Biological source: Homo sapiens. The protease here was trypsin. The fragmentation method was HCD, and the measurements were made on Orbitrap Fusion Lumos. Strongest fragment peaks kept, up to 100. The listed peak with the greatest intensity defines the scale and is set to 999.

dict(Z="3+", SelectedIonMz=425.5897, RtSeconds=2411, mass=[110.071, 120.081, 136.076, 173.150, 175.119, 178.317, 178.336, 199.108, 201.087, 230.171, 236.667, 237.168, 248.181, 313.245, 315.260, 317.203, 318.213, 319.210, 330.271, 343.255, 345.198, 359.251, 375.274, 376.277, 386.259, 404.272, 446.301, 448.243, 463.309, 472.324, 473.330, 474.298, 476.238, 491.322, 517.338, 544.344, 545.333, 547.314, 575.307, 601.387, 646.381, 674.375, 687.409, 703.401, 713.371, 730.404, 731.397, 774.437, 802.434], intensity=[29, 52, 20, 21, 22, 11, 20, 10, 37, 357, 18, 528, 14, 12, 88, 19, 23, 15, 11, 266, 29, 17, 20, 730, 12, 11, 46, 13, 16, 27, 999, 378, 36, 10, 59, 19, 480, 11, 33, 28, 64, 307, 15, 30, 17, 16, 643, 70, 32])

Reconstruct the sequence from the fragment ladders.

Given a precursor m/z of 425.5897 and a charge of 3+, the neutral mass equals 1273.747 Da.

The y series goes from the C-terminus, and its starting value is water plus a proton (19.018):
y1 376.277: +357.259 = K(+229.16)
y2 473.330: +97.053 = P
y? 601.387: +128.057 = a gap consistent with Q, or A + G
Intact peptide (MH+) less the final y ion: 673.37 = a stretch that the mass alone does not identify

b series, N-terminal residue first, counted from a proton (1.007):
b1 343.255: +342.248 = L/I with the terminal +229.16
b2 474.298: +131.043 = M
b3 545.333: +71.035 = A
b4 674.375: +129.042 = E
b5 731.397: +57.022 = G
b6 802.434: +71.037 = A
Last b ion to MH+ minus water: 454.31 = a gap consistent with K(+229.16) + P

Peptide match (tmt)-LMAEGAPK(tmt); calc. mass 1273.747 Da. The ladders do not distinguish L from I.

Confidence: almost certain
Peak assignments:
mz,ion
376.277,y1 +K(tmt)
473.330,y2 +P
237.168,y2++
601.387,y4 +GA
343.255,b1 +(tmt)-L
474.298,b2 +M
545.333,b3 +A
674.375,b4 +E
731.397,b5 +G
802.434,b6 +A
359.251,y1-NH3
315.260,a1
446.301,a2
517.338,a3
646.381,a4
703.401,a5
774.437,a6
201.087,internal-AE
230.171,whole tag